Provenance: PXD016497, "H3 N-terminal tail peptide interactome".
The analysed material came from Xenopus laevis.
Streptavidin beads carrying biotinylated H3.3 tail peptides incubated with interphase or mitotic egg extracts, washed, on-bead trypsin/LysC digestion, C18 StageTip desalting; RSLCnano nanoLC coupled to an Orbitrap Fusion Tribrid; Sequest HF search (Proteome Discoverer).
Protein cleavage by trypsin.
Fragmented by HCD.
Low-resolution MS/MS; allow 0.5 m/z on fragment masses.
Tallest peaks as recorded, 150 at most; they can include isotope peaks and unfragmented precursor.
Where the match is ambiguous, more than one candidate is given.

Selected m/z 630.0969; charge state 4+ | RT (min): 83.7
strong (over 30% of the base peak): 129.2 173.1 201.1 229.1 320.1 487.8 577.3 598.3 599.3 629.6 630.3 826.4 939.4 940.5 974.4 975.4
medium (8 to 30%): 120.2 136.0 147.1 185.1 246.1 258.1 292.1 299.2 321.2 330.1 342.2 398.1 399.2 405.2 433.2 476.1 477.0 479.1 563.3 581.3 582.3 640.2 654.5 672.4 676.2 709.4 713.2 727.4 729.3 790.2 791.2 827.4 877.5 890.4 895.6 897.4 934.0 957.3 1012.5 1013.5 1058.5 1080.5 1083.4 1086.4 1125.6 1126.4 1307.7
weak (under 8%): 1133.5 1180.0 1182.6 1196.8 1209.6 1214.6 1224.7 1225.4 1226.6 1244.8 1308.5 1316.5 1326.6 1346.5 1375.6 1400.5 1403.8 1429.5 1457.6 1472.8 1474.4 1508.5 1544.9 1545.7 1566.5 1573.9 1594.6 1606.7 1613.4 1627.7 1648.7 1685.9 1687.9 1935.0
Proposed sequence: VETGVLKPGMIVTFAPSNVTTEVK
Posterior probability: 99%
Precursor mass error: +1.0 ppm; Residues the ladder does not order: G4-K7, P8-M10, T13-F14, N18-V19, T21-E22
Peak identities: {"147.1": "y1", "246.1": "y2", "476.1": "y4", "577.3": "y5", "790.2": "y7", "877.5": "y8", "974.4": "y9", "487.8": "y9++", "1209.6": "y23++", "229.1": "b2", "330.1": "b3", "727.4": "b7", "1012.5": "b10", "1125.6": "b11", "563.3": "b11++", "1224.7": "b12", "1472.8": "b14", "129.2": "y1-H2O", "1375.6": "y13-NH3", "581.3": "b6-H2O", "709.4": "b7-H2O", "1307.7": "b13-H2O", "654.5": "b13-H2O++", "201.1": "a2", "1013.5": "b10 isotope", "1308.5": "b13-H2O isotope"}